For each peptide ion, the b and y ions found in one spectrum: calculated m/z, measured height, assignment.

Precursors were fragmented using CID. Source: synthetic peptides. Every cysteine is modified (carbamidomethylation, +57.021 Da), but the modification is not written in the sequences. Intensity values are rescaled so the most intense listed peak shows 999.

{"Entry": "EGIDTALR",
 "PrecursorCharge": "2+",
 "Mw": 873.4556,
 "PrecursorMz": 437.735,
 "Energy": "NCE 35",
 "peaks": [[175.119,682,"y1"],[187.071,28,"b2"],[288.161,575,"y5++"],[288.203,575,"y2"],[300.155,69,"b3"],[344.703,123,"y6++"],[359.240,999,"y3"],[373.214,1,"y7++"],[415.182,35,"b4"],[460.288,542,"y4"],[516.230,19,"b5"],[575.315,617,"y5"],[587.267,3,"b6"],[688.399,51,"y6"],[700.351,22,"b7"],[745.420,3,"y7"]]}

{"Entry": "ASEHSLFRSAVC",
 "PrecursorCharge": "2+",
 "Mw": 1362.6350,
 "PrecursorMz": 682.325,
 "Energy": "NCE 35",
 "peaks": [[278.117,68,"y2"],[288.119,2,"b3"],[313.151,1,"b6++"],[349.154,4,"y3"],[370.181,2,"y6++"],[425.178,69,"b4"],[436.186,18,"y4"],[464.735,20,"b8++"],[470.239,4,"y8++"],[508.251,46,"b9++"],[512.210,89,"b5"],[538.769,288,"y9++"],[543.770,421,"b10++"],[592.287,132,"y5"],[593.304,999,"b11++"],[603.290,57,"y10++"],[625.294,87,"b6"],[646.806,39,"y11++"],[739.356,237,"y6"],[772.362,65,"b7"],[852.440,203,"y7"],[928.464,78,"b8"],[939.472,347,"y8"],[1015.496,26,"b9"],[1076.531,44,"y9"],[1086.533,155,"b10"],[1185.601,252,"b11"],[1205.573,4,"y10"]]}

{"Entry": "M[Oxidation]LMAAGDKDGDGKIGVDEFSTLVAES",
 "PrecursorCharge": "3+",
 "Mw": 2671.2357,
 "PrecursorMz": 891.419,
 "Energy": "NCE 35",
 "peaks": [[261.127,11,"b2"],[306.130,24,"y3"],[392.167,32,"b3"],[405.198,22,"y4"],[463.204,18,"b4"],[475.210,7,"b9++"],[503.720,9,"b10++"],[518.282,27,"y5"],[534.241,26,"b5"],[561.234,11,"b11++"],[589.744,10,"b12++"],[591.263,10,"b6"],[619.330,15,"y6"],[706.290,47,"b7"],[706.362,47,"y7"],[710.334,94,"b14++"],[747.888,20,"y14++"],[776.399,62,"y15++"],[788.379,151,"b16++"],[834.385,75,"b8"],[845.892,68,"b17++"],[853.430,77,"y8"],[862.423,29,"y17++"],[910.414,49,"b18++"],[919.936,11,"y18++"],[949.412,34,"b9"],[982.473,14,"y9"],[983.948,104,"b19++"],[983.984,104,"y19++"],[1006.433,12,"b10"],[1027.464,94,"b20++"],[1041.497,32,"y20++"],[1070.008,92,"y21++"],[1077.988,160,"b21++"],[1097.500,66,"y10"],[1105.527,48,"y22++"],[1121.460,44,"b11"],[1134.530,506,"b22++"],[1141.045,100,"y23++"],[1178.482,26,"b12"],[1184.064,999,"b23++"],[1196.568,36,"y11"],[1206.565,81,"y24++"],[1219.583,566,"b24++"],[1253.590,42,"y12"],[1263.107,19,"y25++"],[1284.104,17,"b25++"],[1306.577,6,"b13"],[1366.674,10,"y13"],[1419.661,6,"b14"],[1476.682,5,"b15"],[1494.769,1,"y14"],[1551.790,6,"y15"],[1575.750,1,"b16"],[1666.817,1,"y16"],[1690.777,1,"b17"],[1723.839,1,"y17"],[1819.820,1,"b18"]]}

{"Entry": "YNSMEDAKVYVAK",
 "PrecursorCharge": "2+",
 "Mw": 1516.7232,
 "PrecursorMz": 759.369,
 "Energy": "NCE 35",
 "peaks": [[218.150,54,"y2"],[278.114,154,"b2"],[317.218,90,"y3"],[354.226,5,"y6++"],[365.146,152,"b3"],[389.745,4,"y7++"],[470.197,9,"b8++"],[480.282,349,"y4"],[496.186,28,"b4"],[577.300,121,"y10++"],[579.350,265,"y5"],[601.263,14,"b10++"],[620.816,999,"y11++"],[625.229,60,"b5"],[677.837,403,"y12++"],[686.316,22,"b12++"],[707.445,174,"y6"],[740.256,177,"b6"],[778.482,426,"y7"],[811.293,62,"b7"],[893.509,454,"y8"],[939.388,71,"b8"],[1022.552,581,"y9"],[1038.456,309,"b9"],[1153.592,289,"y10"],[1201.519,135,"b10"],[1240.624,425,"y11"],[1300.588,360,"b11"],[1354.667,58,"y12"],[1371.625,261,"b12"]]}

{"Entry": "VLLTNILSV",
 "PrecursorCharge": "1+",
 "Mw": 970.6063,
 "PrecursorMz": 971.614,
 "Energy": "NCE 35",
 "peaks": [[318.202,14,"y3"],[326.244,31,"b3"],[427.292,23,"b4"],[431.286,9,"y4"],[541.334,120,"b5"],[545.329,45,"y5"],[646.377,481,"y6"],[654.419,517,"b6"],[759.461,622,"y7"],[767.503,999,"b7"],[854.535,761,"b8"],[872.545,109,"y8"]]}

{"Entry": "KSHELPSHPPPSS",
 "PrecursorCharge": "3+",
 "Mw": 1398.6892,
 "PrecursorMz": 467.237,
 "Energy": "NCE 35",
 "peaks": [[177.100,2,"b3++"],[193.082,14,"y2"],[216.134,6,"b2"],[241.622,9,"b4++"],[290.135,24,"y3"],[298.164,188,"b5++"],[311.153,4,"y6++"],[346.690,17,"b6++"],[353.193,12,"b3"],[387.187,12,"y4"],[390.206,10,"b7++"],[403.196,191,"y8++"],[458.735,223,"b8++"],[459.738,51,"y9++"],[482.236,37,"b4"],[484.240,80,"y5"],[507.262,27,"b9++"],[524.259,17,"y10++"],[555.788,106,"b10++"],[592.788,14,"y11++"],[595.320,114,"b5"],[604.315,137,"b11++"],[621.299,11,"y6"],[636.304,35,"y12++"],[647.831,999,"b12++"],[692.373,3,"b6"],[708.331,8,"y7"],[779.405,3,"b7"],[805.384,66,"y8"],[916.464,20,"b8"],[918.468,4,"y9"],[1013.516,1,"b9"],[1047.510,1,"y10"]]}

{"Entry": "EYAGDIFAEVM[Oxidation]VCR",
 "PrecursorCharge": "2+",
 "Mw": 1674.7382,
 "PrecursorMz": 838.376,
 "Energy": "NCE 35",
 "peaks": [[293.113,11,"b2"],[335.150,96,"y2"],[364.150,9,"b3"],[421.172,5,"b4"],[434.218,125,"y3"],[514.239,12,"y8++"],[536.199,72,"b5"],[570.781,20,"y9++"],[581.253,377,"y4"],[628.294,8,"y10++"],[649.283,244,"b6"],[680.322,375,"y5"],[692.323,189,"y12++"],[773.855,58,"y13++"],[796.351,202,"b7"],[809.364,520,"y6"],[867.388,107,"b8"],[880.402,670,"y7"],[996.431,139,"b9"],[1027.470,999,"y8"],[1095.499,146,"b10"],[1140.554,167,"y9"],[1242.535,81,"b11"],[1255.581,39,"y10"],[1312.602,97,"y11"],[1341.603,70,"b12"],[1383.640,47,"y12"],[1501.634,39,"b13"],[1546.703,1,"y13"]]}

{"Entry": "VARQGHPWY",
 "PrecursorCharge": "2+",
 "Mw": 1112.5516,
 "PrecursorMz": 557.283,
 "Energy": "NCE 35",
 "peaks": [[171.113,1,"b2"],[182.081,1,"y1"],[228.140,1,"b4++"],[325.180,27,"b6++"],[327.214,14,"b3"],[330.150,1,"y5++"],[368.160,45,"y2"],[373.706,84,"b7++"],[394.180,2,"y6++"],[455.272,10,"b4"],[465.213,474,"y3"],[466.746,396,"b8++"],[472.230,19,"y7++"],[507.749,18,"y8++"],[512.294,28,"b5"],[602.272,5,"y4"],[649.353,999,"b6"],[659.294,8,"y5"],[746.406,19,"b7"],[787.352,7,"y6"],[932.485,2,"b8"],[943.453,8,"y7"],[1014.490,1,"y8"]]}

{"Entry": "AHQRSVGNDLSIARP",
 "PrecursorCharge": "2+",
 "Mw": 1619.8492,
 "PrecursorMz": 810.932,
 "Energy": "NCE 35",
 "peaks": [[272.172,7,"y2"],[337.162,24,"b3"],[343.209,18,"y3"],[456.293,35,"y4"],[483.231,19,"b9++"],[493.263,45,"b4"],[539.773,24,"b10++"],[543.325,62,"y5"],[564.804,11,"y11++"],[580.295,25,"b5"],[583.289,73,"b11++"],[642.855,58,"y12++"],[656.409,869,"y6"],[675.350,59,"b13++"],[679.363,97,"b6"],[706.884,47,"y13++"],[736.385,106,"b7"],[753.400,530,"b14++"],[771.436,56,"y7"],[775.413,117,"y14++"],[850.428,48,"b8"],[885.479,21,"y8"],[942.500,97,"y9"],[965.455,999,"b9"],[1041.569,23,"y10"],[1078.539,58,"b10"],[1128.601,164,"y11"],[1165.571,12,"b11"],[1278.655,28,"b12"],[1349.692,41,"b13"]]}

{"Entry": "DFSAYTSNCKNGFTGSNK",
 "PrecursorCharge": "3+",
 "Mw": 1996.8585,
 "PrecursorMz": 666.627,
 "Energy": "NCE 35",
 "peaks": [[203.108,4,"y4++"],[261.156,12,"y2"],[263.103,71,"b2"],[327.166,21,"y6++"],[348.188,27,"y3"],[350.135,38,"b3"],[405.209,23,"y4"],[421.172,61,"b4"],[506.257,70,"y5"],[556.761,91,"y10++"],[584.235,123,"b5"],[613.783,252,"y11++"],[653.325,122,"y6"],[657.299,999,"y12++"],[685.283,64,"b6"],[707.823,271,"y13++"],[710.347,82,"y7"],[746.812,145,"b13++"],[789.354,474,"y14++"],[797.336,120,"b14++"],[824.873,205,"y15++"],[825.846,142,"b15++"],[868.389,970,"y16++"],[869.362,364,"b16++"],[886.358,94,"b8"],[926.384,51,"b17++"],[941.923,30,"y17++"],[952.485,11,"y9"],[1046.388,20,"b9"],[1112.515,4,"y10"],[1174.483,8,"b10"],[1226.558,5,"y11"],[1288.526,7,"b11"],[1313.590,2,"y12"]]}

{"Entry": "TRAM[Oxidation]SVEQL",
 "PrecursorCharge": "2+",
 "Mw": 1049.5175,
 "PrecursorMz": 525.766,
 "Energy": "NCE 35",
 "peaks": [[258.156,106,"b2"],[260.160,109,"y2"],[282.134,2,"b5++"],[329.193,13,"b3"],[331.668,24,"b6++"],[389.203,109,"y3"],[396.189,174,"b7++"],[460.219,999,"b8++"],[475.242,1,"y8++"],[476.229,137,"b4"],[488.271,19,"y4"],[563.261,45,"b5"],[575.304,46,"y5"],[662.329,531,"b6"],[722.339,7,"y6"],[791.372,371,"b7"],[793.376,62,"y7"],[919.430,103,"b8"],[949.477,1,"y8"]]}

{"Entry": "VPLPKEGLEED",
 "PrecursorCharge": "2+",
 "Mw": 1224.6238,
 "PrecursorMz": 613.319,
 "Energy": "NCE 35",
 "peaks": [[197.128,73,"b2"],[263.087,21,"y2"],[268.184,1,"b5++"],[310.213,135,"b3"],[332.705,2,"b6++"],[361.216,4,"b7++"],[392.130,15,"y3"],[407.265,5,"b4"],[410.190,2,"y7++"],[458.717,87,"y8++"],[482.279,42,"b9++"],[505.214,5,"y4"],[515.259,233,"y9++"],[535.360,18,"b5"],[546.800,248,"b10++"],[562.235,10,"y5"],[563.785,758,"y10++"],[664.403,18,"b6"],[691.278,16,"y6"],[721.424,9,"b7"],[819.373,32,"y7"],[834.508,63,"b8"],[916.426,999,"y8"],[963.551,132,"b9"],[1029.510,216,"y9"],[1092.594,10,"b10"],[1126.563,47,"y10"]]}

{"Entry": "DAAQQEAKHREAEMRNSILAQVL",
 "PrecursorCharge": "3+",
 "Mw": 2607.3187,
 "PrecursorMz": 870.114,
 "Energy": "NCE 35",
 "peaks": [[258.108,5,"b3"],[359.229,11,"y3"],[386.167,7,"b4"],[430.266,4,"y4"],[507.309,1,"y9++"],[514.226,5,"b5"],[543.350,3,"y5"],[568.284,16,"b10++"],[632.805,20,"b11++"],[637.350,1,"y11++"],[643.268,17,"b6"],[656.434,6,"y6"],[668.324,19,"b12++"],[672.869,1,"y12++"],[714.305,25,"b7"],[732.845,92,"b13++"],[737.390,7,"y13++"],[743.466,4,"y7"],[798.365,17,"b14++"],[815.441,51,"y14++"],[842.400,32,"b8"],[876.416,3,"b15++"],[883.970,117,"y15++"],[933.437,22,"b16++"],[948.018,34,"y16++"],[976.953,10,"b17++"],[983.536,68,"y17++"],[1013.610,11,"y9"],[1033.495,193,"b18++"],[1048.057,46,"y18++"],[1090.037,238,"b19++"],[1112.087,87,"y19++"],[1125.556,450,"b20++"],[1135.560,4,"b10"],[1144.651,36,"y10"],[1176.116,53,"y20++"],[1189.585,999,"b21++"],[1211.635,7,"y21++"],[1239.119,75,"b22++"],[1247.153,3,"y22++"],[1264.603,2,"b11"],[1273.693,4,"y11"],[1335.640,1,"b12"],[1344.730,11,"y12"],[1464.683,6,"b13"],[1473.773,4,"y13"],[1595.723,1,"b14"]]}

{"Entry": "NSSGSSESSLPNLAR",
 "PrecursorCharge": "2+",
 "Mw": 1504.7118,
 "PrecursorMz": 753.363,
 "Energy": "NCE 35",
 "peaks": [[246.156,38,"y2"],[289.114,7,"b3"],[346.136,5,"b4"],[359.240,12,"y3"],[385.730,1,"y7++"],[429.246,2,"y8++"],[433.168,16,"b5"],[473.283,23,"y4"],[520.200,11,"b6"],[537.283,2,"y10++"],[570.336,999,"y5"],[609.310,12,"y12++"],[649.242,50,"b7"],[652.826,104,"y13++"],[683.420,149,"y6"],[696.342,75,"y14++"],[736.274,148,"b8"],[770.452,130,"y7"],[823.306,39,"b9"],[857.484,224,"y8"],[936.391,261,"b10"],[986.527,71,"y9"],[1033.443,7,"b11"],[1073.559,93,"y10"],[1147.486,12,"b12"],[1160.591,39,"y11"],[1217.612,53,"y12"],[1260.570,50,"b13"],[1304.644,19,"y13"],[1331.607,34,"b14"]]}